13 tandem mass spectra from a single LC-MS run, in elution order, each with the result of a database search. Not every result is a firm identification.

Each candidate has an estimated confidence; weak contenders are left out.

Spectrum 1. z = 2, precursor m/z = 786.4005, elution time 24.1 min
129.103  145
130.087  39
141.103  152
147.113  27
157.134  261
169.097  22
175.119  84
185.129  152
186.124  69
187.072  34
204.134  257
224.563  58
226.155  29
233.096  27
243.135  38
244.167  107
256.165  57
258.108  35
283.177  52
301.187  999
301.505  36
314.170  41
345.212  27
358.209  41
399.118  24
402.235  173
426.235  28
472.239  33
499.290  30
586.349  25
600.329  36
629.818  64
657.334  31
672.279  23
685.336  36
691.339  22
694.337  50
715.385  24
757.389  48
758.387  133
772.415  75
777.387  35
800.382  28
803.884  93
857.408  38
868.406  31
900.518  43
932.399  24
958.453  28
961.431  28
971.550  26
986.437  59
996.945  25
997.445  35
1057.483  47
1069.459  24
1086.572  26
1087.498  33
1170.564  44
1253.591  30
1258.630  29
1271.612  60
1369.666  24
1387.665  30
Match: no confident match

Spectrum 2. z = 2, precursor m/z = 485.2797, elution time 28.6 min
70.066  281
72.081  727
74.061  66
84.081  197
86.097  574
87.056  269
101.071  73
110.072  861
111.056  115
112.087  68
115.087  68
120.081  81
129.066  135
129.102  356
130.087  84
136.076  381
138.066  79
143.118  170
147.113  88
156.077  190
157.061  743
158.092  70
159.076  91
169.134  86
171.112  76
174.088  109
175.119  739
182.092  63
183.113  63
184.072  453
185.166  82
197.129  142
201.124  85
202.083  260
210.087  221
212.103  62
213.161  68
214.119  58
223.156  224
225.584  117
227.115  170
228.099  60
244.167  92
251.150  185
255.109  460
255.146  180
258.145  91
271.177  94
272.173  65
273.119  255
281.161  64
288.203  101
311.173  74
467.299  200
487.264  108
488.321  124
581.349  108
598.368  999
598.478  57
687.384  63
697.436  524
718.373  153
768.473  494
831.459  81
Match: (cam)-GSAVNPVLR
Confidence: 70%
Lower-ranked matches: n/a
Annotated peaks:
598.368	y_5
175.119	y_1
72.081	Imm-V
86.097	Imm-L/I
697.436	y_6
768.473	y_7
255.109	b_3-H2O
184.072	b_2-H2O
70.066	Imm-P
87.056	a_1
202.083	b_2
273.119	b_3
467.299	y_4-NH3
143.118	internal AV-CO
197.129	internal PV
174.088	a_2
288.203	y_2
271.177	y_2-NH3
258.145	internal SAV
159.076	internal SA
169.134	internal PV-CO
185.166	internal VL-CO
171.112	internal AV
311.173	internal VNP
158.092	y_1-NH3
112.087	Imm-R-NH3
213.161	internal VL
212.103	internal NP
214.119	internal VN

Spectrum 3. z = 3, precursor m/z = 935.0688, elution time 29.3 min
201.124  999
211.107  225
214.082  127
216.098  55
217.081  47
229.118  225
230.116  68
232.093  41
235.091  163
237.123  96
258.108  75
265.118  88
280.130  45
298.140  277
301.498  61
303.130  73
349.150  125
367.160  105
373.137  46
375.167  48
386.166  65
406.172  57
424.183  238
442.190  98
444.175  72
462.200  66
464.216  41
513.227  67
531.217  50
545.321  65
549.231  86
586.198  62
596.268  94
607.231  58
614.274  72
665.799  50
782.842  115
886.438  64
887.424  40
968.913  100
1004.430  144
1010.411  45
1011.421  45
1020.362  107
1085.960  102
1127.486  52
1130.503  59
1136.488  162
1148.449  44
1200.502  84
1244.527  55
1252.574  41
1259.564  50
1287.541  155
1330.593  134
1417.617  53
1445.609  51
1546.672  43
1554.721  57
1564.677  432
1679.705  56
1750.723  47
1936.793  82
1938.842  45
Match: EVSSGATYAGEADPYRKPEDEDEASE selected as M+1
Confidence: 90%
Lower-ranked matches: n/a
Chemical formula: C116H172N30O51
Bonds covered: 12 of 25
Annotated peaks:
201.124	a_2
1564.677	y_13
298.140	b_3-H2O
229.118	b_2
211.107	b_2-H2O
235.091	y_2
1136.488	y_20^2+
1287.541	y_24^2+
1004.430	y_18^2+
214.082	internal SSG-H2O
782.842	y_13^2+
1020.362	y_9
1085.960	y_19^2+
968.913	y_17^2+
442.190	b_5-H2O
237.123	internal TY-CO
265.118	internal TY
1200.502	y_22^2+
1936.793	y_17
258.108	internal AGE
303.130	internal SSGA
614.274	b_7-H2O
230.116	internal GAT
513.227	b_6-H2O
545.321	internal PYRK
586.198	internal PEDED
1679.705	y_14
216.098	internal SGA
1127.486	y_20-H2O^2+
1750.723	y_15
217.081	y_2-H2O
373.137	internal GEAD
1148.449	y_10
1546.672	y_13-H2O
232.093	internal SSG

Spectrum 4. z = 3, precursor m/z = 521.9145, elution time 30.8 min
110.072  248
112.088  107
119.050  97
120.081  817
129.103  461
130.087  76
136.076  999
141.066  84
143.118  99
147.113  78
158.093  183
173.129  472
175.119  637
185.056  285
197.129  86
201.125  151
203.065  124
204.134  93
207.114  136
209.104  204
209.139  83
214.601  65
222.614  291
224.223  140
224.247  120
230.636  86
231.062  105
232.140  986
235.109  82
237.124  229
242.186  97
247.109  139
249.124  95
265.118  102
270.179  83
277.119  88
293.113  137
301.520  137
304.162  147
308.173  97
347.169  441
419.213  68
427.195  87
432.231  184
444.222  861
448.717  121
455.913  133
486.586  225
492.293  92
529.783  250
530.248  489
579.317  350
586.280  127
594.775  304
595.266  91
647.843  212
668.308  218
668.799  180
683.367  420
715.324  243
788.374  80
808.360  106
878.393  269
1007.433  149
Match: KVGDDAEYELPN(deam)GR
Confidence: 99%
Lower-ranked matches: n/a
Chemical formula: C66H102N18O26
Bonds covered: 8 of 13
Annotated peaks:
136.076	Imm-Y
232.140	y_2
444.222	y_4
175.119	y_1
347.169	y_3
222.614	y_4^2+
878.393	b_8
715.324	b_7
158.093	y_1-NH3
1007.433	b_9
586.280	b_6
112.088	Imm-R-NH3
249.124	b_5-H2O^2+
427.195	y_4-NH3

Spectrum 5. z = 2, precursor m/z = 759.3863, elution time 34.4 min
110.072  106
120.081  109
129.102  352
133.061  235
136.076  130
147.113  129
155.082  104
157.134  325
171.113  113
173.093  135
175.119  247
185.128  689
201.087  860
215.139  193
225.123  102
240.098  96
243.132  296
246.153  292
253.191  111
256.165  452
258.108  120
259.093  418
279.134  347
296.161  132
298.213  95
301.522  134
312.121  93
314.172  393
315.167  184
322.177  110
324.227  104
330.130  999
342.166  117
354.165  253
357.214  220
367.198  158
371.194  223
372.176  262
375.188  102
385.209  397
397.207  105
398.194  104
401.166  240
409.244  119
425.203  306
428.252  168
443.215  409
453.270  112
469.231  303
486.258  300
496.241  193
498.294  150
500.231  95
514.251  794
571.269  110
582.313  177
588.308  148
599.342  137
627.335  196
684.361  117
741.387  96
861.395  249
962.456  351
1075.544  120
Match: IEQALTGTDLGGDAR selected as M+1
Confidence: 85%
Lower-ranked matches: IEQ(deam)ALTGTDLGGDAR [10%]
Chemical formula: C62H105N19O25
Bonds covered: 8 of 14
Annotated peaks, assuming the first:
962.456	y_10
425.203	b_4-NH3
243.132	b_2
246.153	y_2
354.165	b_3-NH3
861.395	y_9
175.119	y_1
371.194	b_3
215.139	a_2
588.308	y_6
1075.544	y_11
225.123	b_2-H2O

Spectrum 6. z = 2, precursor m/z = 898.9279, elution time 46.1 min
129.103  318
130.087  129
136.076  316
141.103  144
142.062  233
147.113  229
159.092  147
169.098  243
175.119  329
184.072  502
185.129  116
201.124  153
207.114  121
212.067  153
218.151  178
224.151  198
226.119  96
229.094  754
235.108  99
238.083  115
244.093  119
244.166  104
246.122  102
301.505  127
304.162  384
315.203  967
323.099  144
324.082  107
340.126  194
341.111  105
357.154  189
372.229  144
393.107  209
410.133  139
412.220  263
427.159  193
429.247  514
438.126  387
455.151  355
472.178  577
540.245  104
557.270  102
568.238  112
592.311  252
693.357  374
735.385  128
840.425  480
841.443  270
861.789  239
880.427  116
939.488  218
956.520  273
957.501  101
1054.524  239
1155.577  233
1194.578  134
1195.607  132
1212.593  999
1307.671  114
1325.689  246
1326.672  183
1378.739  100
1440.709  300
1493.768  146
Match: (cam)-GNQDLGTDVFTYNPAK
Confidence: 30%
Lower-ranked matches: n/a
Annotated peaks:
1212.593	y_11
315.203	y_3
229.094	b_2
472.178	b_4
429.247	y_4
840.425	y_7
693.357	y_6
455.151	b_4-NH3
129.103	y_1-H2O
136.076	Imm-Y
1440.709	y_13
412.220	y_4-NH3
592.311	y_5
1325.689	y_12
169.098	internal PA
1054.524	y_9
1155.577	y_10
147.113	y_1
939.488	y_8
340.126	b_3-NH3
357.154	b_3
218.151	y_2
212.067	b_2-NH3
201.124	y_2-NH3
141.103	internal PA-CO
1194.578	y_11-H2O
130.087	y_1-NH3
244.093	internal QD
1307.671	y_12-H2O
568.238	b_5-NH3

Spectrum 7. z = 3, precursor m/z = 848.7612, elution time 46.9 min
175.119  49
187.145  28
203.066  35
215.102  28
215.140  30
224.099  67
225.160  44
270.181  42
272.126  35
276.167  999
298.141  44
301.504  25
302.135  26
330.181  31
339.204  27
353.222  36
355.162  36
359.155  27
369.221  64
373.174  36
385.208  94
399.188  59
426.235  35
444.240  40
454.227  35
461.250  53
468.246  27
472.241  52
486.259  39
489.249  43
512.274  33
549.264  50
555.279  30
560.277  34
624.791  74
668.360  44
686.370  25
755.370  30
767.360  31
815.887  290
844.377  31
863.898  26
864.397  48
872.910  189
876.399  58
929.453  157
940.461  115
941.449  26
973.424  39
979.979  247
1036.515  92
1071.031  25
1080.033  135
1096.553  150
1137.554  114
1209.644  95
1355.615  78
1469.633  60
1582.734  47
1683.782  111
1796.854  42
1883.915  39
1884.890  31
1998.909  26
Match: LGVDSLTINPGLDESRPTESADTR selected as M+1
Confidence: 99%
Lower-ranked matches: n/a
Chemical formula: C105H175N31O42
Bonds covered: 14 of 23
Annotated peaks:
276.167	y_2
815.887	y_15^2+
979.979	y_18^2+
872.910	y_16^2+
929.453	y_17^2+
1080.033	y_20^2+
1137.554	y_21^2+
385.208	b_4
1036.515	y_19^2+
624.791	y_11^2+
876.399	y_8
472.241	b_5
549.264	y_5
175.119	y_1
864.397	y_16-NH3^2+
668.360	b_7-H2O
270.181	b_3
426.235	internal TINP
203.066	internal DS
454.227	b_5-H2O
272.126	internal GVD
560.277	y_10^2+
767.360	y_14^2+
215.140	internal LT
215.102	internal VD
187.145	internal LT-CO
359.155	internal GVDS
302.135	internal VDS
863.898	y_16-H2O^2+
686.370	b_7
1071.031	y_20-H2O^2+

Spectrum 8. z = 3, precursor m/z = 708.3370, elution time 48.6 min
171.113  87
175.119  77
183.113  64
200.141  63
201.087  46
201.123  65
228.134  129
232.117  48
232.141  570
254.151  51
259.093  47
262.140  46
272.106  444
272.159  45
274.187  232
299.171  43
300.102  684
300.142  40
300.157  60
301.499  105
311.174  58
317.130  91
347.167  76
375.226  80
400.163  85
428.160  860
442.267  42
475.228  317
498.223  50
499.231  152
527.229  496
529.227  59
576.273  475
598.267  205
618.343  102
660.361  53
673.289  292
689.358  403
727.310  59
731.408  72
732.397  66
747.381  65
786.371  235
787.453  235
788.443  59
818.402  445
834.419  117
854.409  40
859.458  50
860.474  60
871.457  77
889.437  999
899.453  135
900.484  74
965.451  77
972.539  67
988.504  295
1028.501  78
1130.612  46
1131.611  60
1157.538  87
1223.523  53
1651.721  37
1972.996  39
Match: TREGNDLIEEMSESGVIDK selected as M+1
Confidence: 90%
Lower-ranked matches: n/a
Chemical formula: C86H144N24O36S
Bonds covered: 10 of 18
Annotated peaks:
673.289	b_6
786.371	b_7
899.453	b_8
834.419	y_8
618.343	y_6
1157.538	b_10
375.226	y_3
1028.501	b_9
871.457	a_8
965.451	y_9
747.381	y_7
1223.523	y_11
262.140	y_2

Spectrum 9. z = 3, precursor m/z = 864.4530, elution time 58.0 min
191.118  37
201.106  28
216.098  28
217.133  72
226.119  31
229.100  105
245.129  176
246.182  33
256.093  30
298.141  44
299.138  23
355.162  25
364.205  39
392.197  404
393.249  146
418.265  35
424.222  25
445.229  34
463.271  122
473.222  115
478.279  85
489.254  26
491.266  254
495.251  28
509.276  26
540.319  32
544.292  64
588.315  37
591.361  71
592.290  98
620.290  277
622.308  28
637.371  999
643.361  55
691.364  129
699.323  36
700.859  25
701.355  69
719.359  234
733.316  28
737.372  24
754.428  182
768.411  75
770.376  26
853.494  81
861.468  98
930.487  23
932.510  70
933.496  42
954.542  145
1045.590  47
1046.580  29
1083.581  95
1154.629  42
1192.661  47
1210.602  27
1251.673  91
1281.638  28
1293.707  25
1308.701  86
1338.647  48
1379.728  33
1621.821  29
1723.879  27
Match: IGVGNAAFHTGGQAGPAETVYLGVFR selected as M+2
Confidence: 90%
Lower-ranked matches: n/a
Chemical formula: C117H177N33O34
Bonds covered: 12 of 25
Annotated peaks:
754.428	y_6
954.542	y_8
1083.581	y_9
1251.673	y_11
1308.701	y_12
478.279	y_4
853.494	y_7
591.361	y_5
1338.647	b_15
298.141	internal PAE
1154.629	y_10
1379.728	y_13
226.119	internal AGP
1621.821	y_16
495.251	b_6-NH3
1281.638	b_14
216.098	internal TGG
1210.602	b_13
355.162	internal GPAE
424.222	b_5-NH3
930.487	y_18^2+

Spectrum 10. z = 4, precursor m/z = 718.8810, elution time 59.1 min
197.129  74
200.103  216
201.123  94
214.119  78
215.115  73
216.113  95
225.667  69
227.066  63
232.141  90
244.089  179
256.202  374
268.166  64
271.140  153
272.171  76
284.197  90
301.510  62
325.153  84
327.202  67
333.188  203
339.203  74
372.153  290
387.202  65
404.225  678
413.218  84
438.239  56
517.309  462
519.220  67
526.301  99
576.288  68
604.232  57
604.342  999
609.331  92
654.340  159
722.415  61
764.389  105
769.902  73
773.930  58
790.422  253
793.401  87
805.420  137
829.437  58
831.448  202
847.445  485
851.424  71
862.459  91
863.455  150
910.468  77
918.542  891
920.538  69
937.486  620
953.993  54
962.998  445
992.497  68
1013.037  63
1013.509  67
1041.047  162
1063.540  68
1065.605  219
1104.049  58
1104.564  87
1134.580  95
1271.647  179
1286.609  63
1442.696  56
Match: AQAAALLSHAEAHPGLALSDVGWSLATGR selected as M+2
Confidence: 99%
Lower-ranked matches: n/a
Chemical formula: C126H200N38O39
Bonds covered: 17 of 28
Annotated peaks:
604.342	y_6
404.225	y_4
847.445	y_8
517.309	y_5
962.998	b_20^2+
790.422	y_7
200.103	b_2
333.188	y_3
1271.647	b_13
1041.047	b_22^2+
271.140	b_3
805.420	b_17^2+
526.301	b_6
1134.580	b_12
201.123	internal LS
232.141	y_2
325.153	b_4-NH3
413.218	b_5
214.119	internal AAA
339.203	internal PGLA
769.902	b_16^2+
215.115	y_2-NH3
1063.540	b_11
327.202	internal AAAL
387.202	y_4-NH3
268.166	internal PGL
829.437	y_8-H2O
953.993	b_20-H2O^2+

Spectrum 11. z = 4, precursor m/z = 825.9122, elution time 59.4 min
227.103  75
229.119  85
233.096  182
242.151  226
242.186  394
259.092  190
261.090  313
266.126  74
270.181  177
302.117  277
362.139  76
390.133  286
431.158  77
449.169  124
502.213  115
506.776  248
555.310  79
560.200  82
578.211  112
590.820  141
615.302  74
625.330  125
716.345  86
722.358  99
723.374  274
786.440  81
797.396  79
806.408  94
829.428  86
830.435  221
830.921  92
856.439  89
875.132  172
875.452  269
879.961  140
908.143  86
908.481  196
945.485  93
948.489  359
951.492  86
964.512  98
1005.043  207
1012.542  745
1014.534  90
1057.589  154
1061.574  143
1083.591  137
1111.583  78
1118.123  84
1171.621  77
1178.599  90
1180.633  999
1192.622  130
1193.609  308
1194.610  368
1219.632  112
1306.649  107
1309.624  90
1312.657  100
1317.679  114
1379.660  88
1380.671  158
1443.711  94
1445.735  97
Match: STMEEVGESDLILHVVDGAHPAPEEQLAAVR selected as M+1
Confidence: 99%
Lower-ranked matches: n/a
Chemical formula: C141H227N39O50S
Bonds covered: 15 of 30
Annotated peaks:
1180.633	y_11
1012.542	y_9
948.489	y_18^2+
261.090	internal ME
390.133	internal MEE
302.117	b_3-H2O
723.374	y_14^2+
506.776	y_9^2+
242.151	internal QL
830.435	y_16^2+
1005.043	y_19^2+
908.481	y_26^3+ 13C
259.092	internal EE
233.096	internal TM
875.132	y_25^3+
1061.574	y_20^2+
590.820	y_11^2+
879.961	y_17^2+
1083.591	y_10
449.169	b_4
1317.679	y_12
578.211	b_5
1445.735	y_14
908.143	y_26^3+
229.119	internal EV
1118.123	y_21^2+
560.200	b_5-H2O
786.440	y_7
431.158	b_4-H2O
362.139	internal TME
227.103	internal PE
266.126	internal GAH

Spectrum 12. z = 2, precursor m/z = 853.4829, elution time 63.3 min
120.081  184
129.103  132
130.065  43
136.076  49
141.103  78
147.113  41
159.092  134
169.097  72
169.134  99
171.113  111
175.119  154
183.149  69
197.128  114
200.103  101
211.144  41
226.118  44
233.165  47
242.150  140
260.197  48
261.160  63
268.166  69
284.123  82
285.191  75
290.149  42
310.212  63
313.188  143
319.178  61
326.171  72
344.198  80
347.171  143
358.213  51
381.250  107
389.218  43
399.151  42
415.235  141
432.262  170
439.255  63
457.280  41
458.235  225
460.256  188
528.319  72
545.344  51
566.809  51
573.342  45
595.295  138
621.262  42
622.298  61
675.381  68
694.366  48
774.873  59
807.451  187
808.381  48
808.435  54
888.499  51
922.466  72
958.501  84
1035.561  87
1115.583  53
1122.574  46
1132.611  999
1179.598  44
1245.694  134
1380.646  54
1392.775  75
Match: LGAAFLPLDLVHPADR selected as M+1
Confidence: 99%
Lower-ranked matches: n/a
Chemical formula: C79H125N21O21
Bonds covered: 13 of 15
Annotated peaks:
1132.611	y_10
458.235	y_4
460.256	b_5
807.451	y_7
120.081	Imm-F
432.262	a_5
175.119	y_1
313.188	b_4
347.171	internal GAAF
242.150	b_3
595.295	y_5
1245.694	y_11
171.113	b_2
200.103	internal GAA
1035.561	y_9
284.123	internal PAD
141.103	internal PA-CO
285.191	a_4
1392.775	y_12
922.466	y_8
169.097	internal PA
326.171	internal PLD
183.149	internal LP-CO
675.381	internal PLDLVH
261.160	internal FL
439.255	internal LPLD
1115.583	y_10-NH3
358.213	internal FLP
566.809	y_10^2+
545.344	a_6
694.366	y_6
233.165	internal FL-CO
573.342	b_6
290.149	y_2
211.144	internal LP

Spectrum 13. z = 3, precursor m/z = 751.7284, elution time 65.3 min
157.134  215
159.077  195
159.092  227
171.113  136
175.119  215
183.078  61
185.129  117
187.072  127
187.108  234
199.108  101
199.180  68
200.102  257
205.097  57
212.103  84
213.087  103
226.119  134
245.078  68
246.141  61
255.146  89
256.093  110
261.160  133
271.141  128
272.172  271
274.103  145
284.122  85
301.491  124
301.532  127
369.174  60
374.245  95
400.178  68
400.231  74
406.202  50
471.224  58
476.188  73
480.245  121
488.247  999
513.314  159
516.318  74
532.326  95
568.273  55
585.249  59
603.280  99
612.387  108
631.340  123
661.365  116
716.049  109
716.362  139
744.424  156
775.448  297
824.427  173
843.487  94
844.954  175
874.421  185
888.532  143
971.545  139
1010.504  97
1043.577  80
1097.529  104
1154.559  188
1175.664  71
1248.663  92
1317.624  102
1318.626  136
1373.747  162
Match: AQAEPDAPVPTWTLYVLQPR selected as M+1
Confidence: 99%
Lower-ranked matches: n/a
Chemical formula: C104H158N26O30
Bonds covered: 12 of 19
Annotated peaks:
775.448	y_6
272.172	y_2
200.102	b_2
159.092	Imm-W
175.119	y_1
1373.747	y_11
513.314	y_4
888.532	y_7
271.141	b_3
480.245	internal PDAPV
612.387	y_5
255.146	y_2-NH3
284.122	internal PDA
400.231	y_3
1175.664	y_9
400.178	b_4
183.078	b_2-NH3

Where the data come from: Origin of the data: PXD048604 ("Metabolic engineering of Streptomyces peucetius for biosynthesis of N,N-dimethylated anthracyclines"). The sample was prepared from Streptomyces peucetius subsp. caesius. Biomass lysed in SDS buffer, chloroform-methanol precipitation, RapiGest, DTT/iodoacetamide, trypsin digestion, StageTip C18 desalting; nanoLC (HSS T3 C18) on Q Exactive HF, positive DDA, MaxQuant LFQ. Peptides were produced with trypsin as the protease. Note that the data were acquired on Q Exactive HF with HCD fragmentation.